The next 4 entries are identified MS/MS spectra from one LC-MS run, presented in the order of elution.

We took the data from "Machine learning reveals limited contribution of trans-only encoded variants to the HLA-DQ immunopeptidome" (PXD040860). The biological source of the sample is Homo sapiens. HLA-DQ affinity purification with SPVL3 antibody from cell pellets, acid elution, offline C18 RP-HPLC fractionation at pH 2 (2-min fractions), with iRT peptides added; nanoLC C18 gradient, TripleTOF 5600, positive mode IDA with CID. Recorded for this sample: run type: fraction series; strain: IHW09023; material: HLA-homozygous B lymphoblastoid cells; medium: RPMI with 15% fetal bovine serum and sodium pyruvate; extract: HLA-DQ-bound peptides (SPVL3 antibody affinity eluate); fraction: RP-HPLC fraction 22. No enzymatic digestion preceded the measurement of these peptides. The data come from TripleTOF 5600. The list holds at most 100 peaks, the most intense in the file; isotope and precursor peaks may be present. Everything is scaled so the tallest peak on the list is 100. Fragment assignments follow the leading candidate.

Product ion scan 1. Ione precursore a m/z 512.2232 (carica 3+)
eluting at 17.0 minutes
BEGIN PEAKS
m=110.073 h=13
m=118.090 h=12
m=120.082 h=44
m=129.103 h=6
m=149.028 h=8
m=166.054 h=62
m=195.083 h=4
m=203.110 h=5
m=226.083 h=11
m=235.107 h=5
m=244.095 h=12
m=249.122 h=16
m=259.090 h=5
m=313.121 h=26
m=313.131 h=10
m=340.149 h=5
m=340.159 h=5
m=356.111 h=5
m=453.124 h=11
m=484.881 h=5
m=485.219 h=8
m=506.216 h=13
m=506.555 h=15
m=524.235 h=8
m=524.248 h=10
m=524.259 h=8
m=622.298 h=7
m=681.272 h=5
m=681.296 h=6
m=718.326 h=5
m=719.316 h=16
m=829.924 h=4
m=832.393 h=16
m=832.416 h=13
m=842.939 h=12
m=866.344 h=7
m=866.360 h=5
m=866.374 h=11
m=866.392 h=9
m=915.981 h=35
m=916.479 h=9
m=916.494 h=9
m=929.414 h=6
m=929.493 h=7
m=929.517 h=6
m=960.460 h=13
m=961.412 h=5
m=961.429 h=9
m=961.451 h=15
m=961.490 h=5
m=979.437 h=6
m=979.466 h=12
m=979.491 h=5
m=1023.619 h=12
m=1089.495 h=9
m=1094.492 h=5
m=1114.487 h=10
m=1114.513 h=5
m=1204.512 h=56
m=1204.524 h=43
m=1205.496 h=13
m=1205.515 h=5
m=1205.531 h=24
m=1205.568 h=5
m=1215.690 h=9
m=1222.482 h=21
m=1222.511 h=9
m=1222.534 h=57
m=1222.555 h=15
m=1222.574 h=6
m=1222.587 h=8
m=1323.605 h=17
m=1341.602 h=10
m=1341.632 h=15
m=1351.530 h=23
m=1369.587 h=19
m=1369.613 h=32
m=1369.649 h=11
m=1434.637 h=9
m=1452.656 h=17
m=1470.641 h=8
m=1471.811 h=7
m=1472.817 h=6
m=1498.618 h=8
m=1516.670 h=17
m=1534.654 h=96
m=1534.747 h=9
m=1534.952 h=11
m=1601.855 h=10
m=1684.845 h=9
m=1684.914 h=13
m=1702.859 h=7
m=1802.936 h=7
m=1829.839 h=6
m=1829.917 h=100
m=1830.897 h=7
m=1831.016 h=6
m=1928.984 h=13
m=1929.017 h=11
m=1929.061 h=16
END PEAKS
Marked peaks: 166.054 [y1] | 313.121 [y2] | 244.095 [b2] | 340.159 [b6^2+] | 1222.534 [b11] | 1369.613 [b12] | 249.122 [y2-CH4SO] | 929.414 [y8-CH4SO] | 1114.487 [y10-CH4SO] | 226.083 [b2-H2O] | 340.149 [b3-NH3] | 524.248 [b5-H2O] | 718.326 [b7-H2O] | 719.316 [b7-NH3] | 832.393 [b8-NH3] | 960.460 [b9-H2O] | 961.429 [b9-NH3] | 1089.495 [b10-H2O] | 1204.524 [b11-H2O] | 1205.496 [b11-NH3] | 1341.602 [a12] | 506.216 [prec-H2O^3+] | 506.555 [prec-NH3^3+] | 1534.654 [prec] | 110.073 [imm(H)] | 120.082 [imm(F)] | 961.451 [b9-H2O isotope] | 1205.515 [b11-H2O isotope] | 1205.531 [b11-H2O isotope]
Best match: QDLGQHGLEEDFM(ox)
Match probability: 90%
Share of listed intensity explained: 43% | Precursor neutral mass: 1533.648 Da | Order taken from the database: Q1-D2, L3-H6, G7-D11

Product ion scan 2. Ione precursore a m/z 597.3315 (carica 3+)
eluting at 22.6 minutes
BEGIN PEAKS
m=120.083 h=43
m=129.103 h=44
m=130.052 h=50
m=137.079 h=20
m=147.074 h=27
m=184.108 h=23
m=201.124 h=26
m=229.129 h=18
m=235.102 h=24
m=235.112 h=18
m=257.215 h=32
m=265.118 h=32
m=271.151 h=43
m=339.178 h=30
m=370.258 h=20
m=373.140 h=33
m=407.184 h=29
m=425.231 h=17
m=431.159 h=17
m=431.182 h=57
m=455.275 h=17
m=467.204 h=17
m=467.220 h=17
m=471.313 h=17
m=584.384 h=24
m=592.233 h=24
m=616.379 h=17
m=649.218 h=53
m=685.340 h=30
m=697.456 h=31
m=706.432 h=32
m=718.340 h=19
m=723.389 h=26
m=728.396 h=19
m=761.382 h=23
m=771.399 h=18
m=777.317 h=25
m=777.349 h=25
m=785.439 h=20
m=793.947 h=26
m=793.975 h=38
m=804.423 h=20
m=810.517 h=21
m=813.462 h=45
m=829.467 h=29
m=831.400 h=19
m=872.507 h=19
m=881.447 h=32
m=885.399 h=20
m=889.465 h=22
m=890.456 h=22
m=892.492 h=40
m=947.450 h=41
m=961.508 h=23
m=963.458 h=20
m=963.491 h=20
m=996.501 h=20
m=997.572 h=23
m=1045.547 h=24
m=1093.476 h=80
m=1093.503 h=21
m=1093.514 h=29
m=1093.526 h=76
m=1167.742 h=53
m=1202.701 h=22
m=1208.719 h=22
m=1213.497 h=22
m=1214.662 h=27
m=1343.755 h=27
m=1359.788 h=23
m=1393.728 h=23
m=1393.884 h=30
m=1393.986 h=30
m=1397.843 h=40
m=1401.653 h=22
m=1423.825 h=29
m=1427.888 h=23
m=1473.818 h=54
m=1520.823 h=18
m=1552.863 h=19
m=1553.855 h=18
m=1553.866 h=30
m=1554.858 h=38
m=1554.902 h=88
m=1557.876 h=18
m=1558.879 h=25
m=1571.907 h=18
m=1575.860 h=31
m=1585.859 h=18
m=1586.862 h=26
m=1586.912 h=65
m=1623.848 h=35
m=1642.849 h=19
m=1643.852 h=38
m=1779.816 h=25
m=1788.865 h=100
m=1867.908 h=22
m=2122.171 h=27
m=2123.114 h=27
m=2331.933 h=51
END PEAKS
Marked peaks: 147.074 [y1] | 718.340 [y6] | 881.447 [y7] | 1093.514 [y9] | 370.258 [b3] | 584.384 [b5] | 697.456 [b6] | 455.275 [b8^2+] | 1473.818 [b12] | 1586.862 [b13] | 793.947 [b13^2+] | 1643.852 [b14] | 130.052 [y1-NH3] | 431.182 [y4-NH3] | 892.492 [b8-NH3] | 728.396 [b12-H2O^2+] | 785.439 [b13-NH3^2+] | 813.462 [b14-H2O^2+] | 1558.879 [a13]
Best match: LKQTIIPDYRNMIGQ
Match probability: 99%
Share of listed intensity explained: 20% | Precursor neutral mass: 1788.973 Da | Order taken from the database: L1-Q3, T4-I5, P7-D8, R10-M12

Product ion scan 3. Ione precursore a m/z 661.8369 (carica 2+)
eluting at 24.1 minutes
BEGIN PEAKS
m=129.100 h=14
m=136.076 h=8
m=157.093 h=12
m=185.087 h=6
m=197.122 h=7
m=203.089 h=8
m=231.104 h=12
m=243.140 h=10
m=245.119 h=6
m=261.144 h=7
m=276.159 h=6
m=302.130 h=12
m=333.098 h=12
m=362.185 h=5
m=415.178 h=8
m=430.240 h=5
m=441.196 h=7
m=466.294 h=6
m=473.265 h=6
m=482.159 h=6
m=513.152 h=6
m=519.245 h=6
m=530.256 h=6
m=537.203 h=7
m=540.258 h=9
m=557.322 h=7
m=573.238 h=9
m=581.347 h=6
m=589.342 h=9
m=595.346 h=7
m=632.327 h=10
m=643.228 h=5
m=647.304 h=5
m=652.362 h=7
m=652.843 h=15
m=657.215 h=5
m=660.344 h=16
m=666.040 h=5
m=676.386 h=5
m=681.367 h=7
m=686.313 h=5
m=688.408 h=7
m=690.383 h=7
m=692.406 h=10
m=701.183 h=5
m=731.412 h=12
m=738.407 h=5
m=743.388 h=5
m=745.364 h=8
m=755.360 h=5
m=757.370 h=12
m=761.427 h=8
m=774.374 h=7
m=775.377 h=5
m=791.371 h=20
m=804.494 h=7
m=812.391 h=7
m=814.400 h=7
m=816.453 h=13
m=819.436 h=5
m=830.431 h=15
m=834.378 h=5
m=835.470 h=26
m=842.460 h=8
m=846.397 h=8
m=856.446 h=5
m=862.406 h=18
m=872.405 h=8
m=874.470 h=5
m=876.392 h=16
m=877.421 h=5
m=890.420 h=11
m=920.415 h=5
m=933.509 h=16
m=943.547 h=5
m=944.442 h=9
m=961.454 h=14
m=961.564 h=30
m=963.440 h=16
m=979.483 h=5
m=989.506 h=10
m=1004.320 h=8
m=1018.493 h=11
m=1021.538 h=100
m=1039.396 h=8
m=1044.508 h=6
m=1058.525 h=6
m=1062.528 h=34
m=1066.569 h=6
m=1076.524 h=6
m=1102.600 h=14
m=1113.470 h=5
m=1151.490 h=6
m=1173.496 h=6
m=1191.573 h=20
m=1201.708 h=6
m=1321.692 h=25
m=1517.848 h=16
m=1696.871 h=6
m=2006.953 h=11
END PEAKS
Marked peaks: 261.144 [y2] | 362.185 [y3] | 688.408 [y6] | 835.470 [y7] | 1021.538 [y9] | 302.130 [b3] | 791.371 [b7] | 862.406 [b8] | 961.454 [b9] | 1062.528 [b10] | 1191.573 [b11] | 243.140 [y2-H2O] | 1102.600 [y10-H2O] | 944.442 [b9-NH3] | 1044.508 [b10-H2O] | 652.843 [prec-H2O^2+]
Best match: SDVGEFRAVTEL
Match probability: 99%
Share of listed intensity explained: 31% | Precursor neutral mass: 1321.659 Da | Order taken from the database: S1-V3, G4-E5

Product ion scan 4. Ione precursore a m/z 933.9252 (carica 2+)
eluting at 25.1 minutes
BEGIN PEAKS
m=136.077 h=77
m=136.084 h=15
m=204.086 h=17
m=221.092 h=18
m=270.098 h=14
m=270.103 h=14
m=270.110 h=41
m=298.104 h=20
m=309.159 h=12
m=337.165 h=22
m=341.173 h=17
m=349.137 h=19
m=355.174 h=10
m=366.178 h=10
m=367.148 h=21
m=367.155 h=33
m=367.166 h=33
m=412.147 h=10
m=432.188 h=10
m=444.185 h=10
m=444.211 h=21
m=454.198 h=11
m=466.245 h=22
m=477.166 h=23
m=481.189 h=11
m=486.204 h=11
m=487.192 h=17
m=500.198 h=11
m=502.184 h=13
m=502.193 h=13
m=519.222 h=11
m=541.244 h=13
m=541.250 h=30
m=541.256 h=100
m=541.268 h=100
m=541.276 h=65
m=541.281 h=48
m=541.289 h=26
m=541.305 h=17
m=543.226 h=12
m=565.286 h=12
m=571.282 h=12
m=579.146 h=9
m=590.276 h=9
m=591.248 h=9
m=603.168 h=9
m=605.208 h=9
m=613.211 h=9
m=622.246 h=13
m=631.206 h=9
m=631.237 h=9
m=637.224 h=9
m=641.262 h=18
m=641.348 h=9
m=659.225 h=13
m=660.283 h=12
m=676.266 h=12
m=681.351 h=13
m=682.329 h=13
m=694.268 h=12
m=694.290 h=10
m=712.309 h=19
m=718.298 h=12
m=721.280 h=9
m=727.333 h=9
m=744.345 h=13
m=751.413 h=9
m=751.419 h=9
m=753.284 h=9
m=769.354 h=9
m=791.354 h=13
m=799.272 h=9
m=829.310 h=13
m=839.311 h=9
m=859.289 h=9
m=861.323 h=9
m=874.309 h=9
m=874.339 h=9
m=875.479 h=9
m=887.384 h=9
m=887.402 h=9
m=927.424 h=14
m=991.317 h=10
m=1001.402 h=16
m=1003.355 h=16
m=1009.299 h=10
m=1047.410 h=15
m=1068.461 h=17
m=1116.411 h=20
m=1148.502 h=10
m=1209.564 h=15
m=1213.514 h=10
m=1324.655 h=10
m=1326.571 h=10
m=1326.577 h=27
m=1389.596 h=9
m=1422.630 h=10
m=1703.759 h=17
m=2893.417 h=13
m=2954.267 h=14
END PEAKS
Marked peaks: 444.211 [y5] | 541.256 [y6] | 751.413 [y8] | 502.184 [b5] | 874.309 [b9] | 1003.355 [b10] | 1116.411 [b11] | 1213.514 [b12] | 1326.571 [b13] | 298.104 [b3-H2O]
Best match: GEEGEAGDEELPLPPGDVG
Match probability: 90%
Share of listed intensity explained: 14% | Precursor neutral mass: 1865.836 Da | Order taken from the database: G1-E5, A6-E9, P15-G19